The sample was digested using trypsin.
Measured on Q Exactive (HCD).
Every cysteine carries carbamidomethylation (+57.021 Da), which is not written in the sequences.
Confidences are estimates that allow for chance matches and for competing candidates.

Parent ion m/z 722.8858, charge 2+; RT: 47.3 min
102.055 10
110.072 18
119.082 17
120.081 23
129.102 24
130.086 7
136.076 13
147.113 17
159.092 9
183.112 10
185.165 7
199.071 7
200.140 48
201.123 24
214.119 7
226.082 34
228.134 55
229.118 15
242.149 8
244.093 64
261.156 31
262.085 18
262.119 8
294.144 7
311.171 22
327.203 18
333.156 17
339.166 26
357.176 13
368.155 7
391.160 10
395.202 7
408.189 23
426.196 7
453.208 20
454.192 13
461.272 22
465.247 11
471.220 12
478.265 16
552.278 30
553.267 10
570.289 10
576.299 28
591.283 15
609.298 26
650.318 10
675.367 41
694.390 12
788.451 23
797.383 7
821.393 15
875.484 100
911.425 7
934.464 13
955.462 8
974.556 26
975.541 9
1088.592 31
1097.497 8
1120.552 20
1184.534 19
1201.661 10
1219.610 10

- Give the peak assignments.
  147.113 = y1 | 261.156 = y2 | 461.272 = y4 | 576.299 = y5 | 675.367 = y6 | 788.451 = y7 | 875.484 = y8 | 974.556 = y9 | 1088.592 = y10 | 244.093 = b2 | 357.176 = b3 | 471.220 = b4 | 570.289 = b5 | 129.102 = y1-H2O | 130.086 = y1-NH3 | 226.082 = b2-H2O | 339.166 = b3-H2O | 453.208 = b4-H2O | 454.192 = b4-NH3 | 552.278 = b5-H2O | 553.267 = b5-NH3 | 102.055 = a1 | 183.112 = internal-SI-H2O | 200.140 = internal-NL-CO | 201.123 = internal-SI | 214.119 = internal-NV | 228.134 = internal-NL | 327.203 = internal-LNV

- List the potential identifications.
  ENLNVSIVDSINK - secure

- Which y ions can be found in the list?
  y1, y2, y4, y5, y6, y7, y8, y9 and y10.

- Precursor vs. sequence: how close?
  Since the calculated m/z is 722.8857, the error works out to +0.1 ppm.